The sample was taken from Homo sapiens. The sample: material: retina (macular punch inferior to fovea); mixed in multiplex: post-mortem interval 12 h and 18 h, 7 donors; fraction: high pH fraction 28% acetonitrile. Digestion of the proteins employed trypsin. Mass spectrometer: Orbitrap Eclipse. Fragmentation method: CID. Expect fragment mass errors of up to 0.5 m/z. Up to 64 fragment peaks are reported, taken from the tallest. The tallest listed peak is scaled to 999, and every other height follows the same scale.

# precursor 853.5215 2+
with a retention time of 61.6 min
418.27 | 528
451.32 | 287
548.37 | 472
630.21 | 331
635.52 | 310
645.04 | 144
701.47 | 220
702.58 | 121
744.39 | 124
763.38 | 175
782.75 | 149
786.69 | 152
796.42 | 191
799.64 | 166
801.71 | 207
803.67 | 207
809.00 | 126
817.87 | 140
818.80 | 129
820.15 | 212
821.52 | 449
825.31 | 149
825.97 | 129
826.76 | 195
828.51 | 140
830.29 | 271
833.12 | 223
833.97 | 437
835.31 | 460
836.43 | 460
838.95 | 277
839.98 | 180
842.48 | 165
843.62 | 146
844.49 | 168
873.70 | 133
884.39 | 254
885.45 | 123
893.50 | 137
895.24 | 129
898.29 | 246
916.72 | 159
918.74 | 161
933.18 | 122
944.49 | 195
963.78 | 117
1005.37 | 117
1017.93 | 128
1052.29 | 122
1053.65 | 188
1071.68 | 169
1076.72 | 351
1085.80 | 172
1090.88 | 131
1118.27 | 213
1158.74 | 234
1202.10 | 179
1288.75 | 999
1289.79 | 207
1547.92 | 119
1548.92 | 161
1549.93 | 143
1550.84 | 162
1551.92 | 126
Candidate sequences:
- (tmtpro)-IPDGVVSVSPK(tmtpro) | 99%
Mods: a TMTpro tag on the N-terminus and a TMTpro tag on K11
Elemental formula: C65[13C]14H134N14[15N]4O22
Monoisotopic mass: 1705.0271 Da
Intensity explained: 35%
Cleavages seen: 6 of 10
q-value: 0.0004
Protein's organism: Homo sapiens
Precursor neutral mass: 1705.028 Da
Peaks accounted for:
| m/z | ion |
|---|---|
| 451.32 | y1 +K(tmtpro) |
| 548.37 | y2 +P |
| 635.52 | y3 +S |
| 821.52 | y5 +SV |
| 1076.72 | y8 +GVV |
| 1288.75 | y10 +PD |
| 645.04 | y10²⁺ |
| 418.27 | b1 +(tmtpro)-I |
| 630.21 | b3 +PD |
| 1071.68 | b8 |
| 1158.74 | b9 +S |
| 1053.65 | b8-H2O |
| 844.49 | precursor-H2O²⁺ |
| 1289.79 | y10 isotope |